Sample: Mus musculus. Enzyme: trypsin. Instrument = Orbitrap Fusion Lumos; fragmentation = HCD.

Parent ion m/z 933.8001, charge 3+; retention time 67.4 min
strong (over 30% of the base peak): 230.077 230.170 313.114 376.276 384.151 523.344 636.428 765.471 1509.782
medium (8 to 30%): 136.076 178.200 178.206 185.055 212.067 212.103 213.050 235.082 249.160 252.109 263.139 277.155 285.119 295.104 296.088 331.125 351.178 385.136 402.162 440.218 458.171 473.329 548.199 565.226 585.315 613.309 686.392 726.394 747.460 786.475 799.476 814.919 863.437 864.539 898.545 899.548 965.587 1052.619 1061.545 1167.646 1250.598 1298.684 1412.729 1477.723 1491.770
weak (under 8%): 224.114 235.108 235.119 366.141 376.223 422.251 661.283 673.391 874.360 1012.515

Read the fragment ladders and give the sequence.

Neutral precursor mass: 2798.378 Da, from m/z 933.8001 at charge 3+.

y ladder, read from the C-terminal end, beginning with water plus a proton (19.018):
y1 376.276: +357.258 = K(+229.16)
y2 523.344: +147.068 = F
y3 636.428: +113.084 = L/I
y4 765.471: +129.043 = E
y5 864.539: +99.068 = V
y6 965.587: +101.048 = T
y7 1052.619: +87.032 = S
y8 1167.646: +115.027 = D
y9 1298.684: +131.038 = M
y10 1412.729: +114.045 = N
y11 1509.782: +97.053 = P
Remainder from the last y ion to MH+: 1289.60 = residues left unassigned

For the b series, read from the N-terminus and start from a proton (1.007):
b2 230.077: +229.070 = a mass that would fit D + N
b3 331.125: +101.048 = T
b4 402.162: +71.037 = A
b5 565.226: +163.064 = Y

Across the two ladders, b 565.226 to the complement of y 1509.782: 725.39 = residues left unassigned

What the steps support is <229.070>TAY<725.39>PNMDSTVELFK(+229.16); they leave the rest open. Mass does not tell L from I, so L stands for either.

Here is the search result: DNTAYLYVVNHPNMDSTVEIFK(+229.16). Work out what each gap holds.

- DN: calculated 229.070, observed 229.070
- LYVVNH: calculated 725.386, observed 725.39
Total: 2798.379 Da calculated, 2798.378 Da from the precursor.

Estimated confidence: 99%
Assignments:
  136.076 Y immonium
  212.067 b2-H2O
  212.103 int. PN
  213.050 b2-NH3
  224.114 int. NH-CO
  230.077 b2
  230.170 cleaved tag
  235.108 int. AY
  235.119 int. HP
  249.160 int. YL-CO
  252.109 int. NH
  263.139 int. YV
  277.155 int. YL
  313.114 b3-H2O
  331.125 b3
  351.178 int. VNH
  376.223 int. LYV
  376.276 y1
  384.151 b4-H2O
  385.136 b4-NH3
  402.162 b4
  440.218 int. YLY
  458.171 int. PNMD
  523.344 y2
  548.199 b5-NH3
  565.226 b5
  636.428 y3
  661.283 b6-NH3
  747.460 y4-H2O
  765.471 y4
  814.919 y12-H2O++
  864.539 y5
  965.587 y6
  1052.619 y7
  1061.545 y16++
  1167.646 y8
  1298.684 y9
  1412.729 y10
  1491.770 y11-H2O
  1509.782 y11